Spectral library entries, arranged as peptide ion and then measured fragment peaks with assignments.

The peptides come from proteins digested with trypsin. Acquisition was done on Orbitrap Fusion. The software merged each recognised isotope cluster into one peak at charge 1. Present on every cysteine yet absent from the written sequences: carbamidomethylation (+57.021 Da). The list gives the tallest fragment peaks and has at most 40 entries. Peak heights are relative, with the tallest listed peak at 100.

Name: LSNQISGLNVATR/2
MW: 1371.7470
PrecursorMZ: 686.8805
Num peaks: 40
101.0712 11 Imm-Q
132.0767 8
160.0429 3
173.1287 4 a2
175.1189 6 y1
178.0533 14
187.1079 9
201.1235 5 b2
202.0813 3 internal SN
210.0255 15
214.1554 3
215.1021 5
226.0835 4
239.0947 4
243.1084 20 internal NQ
262.0556 4
297.1570 3 b3-H2O
315.1654 4 b3
330.1402 10 internal SNQ
332.1924 13
343.1604 10
347.2028 8 y3
355.0691 7
356.1935 3 internal NQI
357.0675 4
359.0274 12
361.0271 12
426.1981 4 b4-NH3
431.0876 8
443.2239 18 b4
511.2906 5
556.3112 3 b5
560.3153 11 y5
673.3985 4 y6
730.4212 23 y7
774.3551 3
817.4515 100 y8
930.5366 34 y9
1028.5758 5
1058.5951 6 y10
Estimated probability: 99%

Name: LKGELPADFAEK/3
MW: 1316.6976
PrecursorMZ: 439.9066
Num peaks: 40
105.0662 15
120.0809 55 Imm-F
126.0552 16
129.1024 75 y1-H2O
130.0865 24 y1-NH3
141.1024 10 b3-H2O 2+
147.1129 46 y1
159.0916 10
169.0978 9 internal PA
173.1280 10
175.1201 14
187.0713 10 internal GE
195.1129 18
199.1802 9
207.1133 7
216.0981 8
235.1075 7 internal DF-CO
242.1862 8 b2
244.1652 22
245.1679 23
247.1851 9
258.1451 15 y2-H2O
263.1036 9 internal DF
276.1567 17 y2
278.0784 7
284.1252 18 internal PAD
334.1393 12 internal ADF
341.2173 23
342.2209 100
343.1624 8
347.1938 16 y3
428.2509 12 b4
456.2447 20
488.3218 7
494.2619 18 y4
541.3364 25 b5
609.2900 28 y5
662.3800 9
680.3260 44 y6
777.3770 30 y7
Estimated probability: 99%